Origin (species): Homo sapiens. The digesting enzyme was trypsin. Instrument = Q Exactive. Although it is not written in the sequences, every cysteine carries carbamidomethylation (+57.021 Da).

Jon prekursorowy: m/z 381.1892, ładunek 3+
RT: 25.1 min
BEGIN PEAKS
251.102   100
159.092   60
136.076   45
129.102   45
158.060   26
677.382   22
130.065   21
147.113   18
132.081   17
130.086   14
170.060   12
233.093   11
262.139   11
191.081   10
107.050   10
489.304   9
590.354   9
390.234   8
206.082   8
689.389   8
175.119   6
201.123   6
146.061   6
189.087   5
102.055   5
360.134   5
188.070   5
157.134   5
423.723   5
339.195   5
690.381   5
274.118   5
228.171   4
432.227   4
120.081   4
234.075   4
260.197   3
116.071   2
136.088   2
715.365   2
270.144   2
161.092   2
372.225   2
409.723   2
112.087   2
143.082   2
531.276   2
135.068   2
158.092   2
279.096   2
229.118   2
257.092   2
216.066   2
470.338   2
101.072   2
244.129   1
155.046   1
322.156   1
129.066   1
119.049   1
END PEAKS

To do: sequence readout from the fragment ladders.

The precursor at m/z 381.1892 with charge 3+ has a neutral mass of 1140.546 Da.

With water plus a proton (19.018) as the starting point, the y ladder from the C-terminus reads:
y1 147.113: +128.095 = K
y2 262.139: +115.026 = D
y3 390.234: +128.095 = K
y4 489.304: +99.070 = V
y5 590.354: +101.050 = T
y6 677.382: +87.028 = S
Subtract the last y ion from the whole peptide (MH+): 464.17 = an open gap

Result: {464.17}STVKDK, incomplete where a mass is shown.

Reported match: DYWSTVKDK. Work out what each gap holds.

DYW accounts for the 464.17 gap (calc. 464.170).
Peptide mass: 1140.545 Da (calculated).

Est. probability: 0.99
Fragment assignments: y1 at 147.113, y2 at 262.139, y3 at 390.234, y4 at 489.304, y5 at 590.354, y6 at 677.382, y6++ at 339.195, b2 at 279.096, y1-H2O at 129.102, y1-NH3 at 130.086, y2-H2O at 244.129, y3-H2O at 372.225, y7-NH3++ at 423.723, a2 at 251.102, internal ST-CO at 161.092, internal ST at 189.087, internal TV at 201.123, internal VK at 228.171, internal WS at 274.118, Y immonium at 136.076, W immonium at 159.092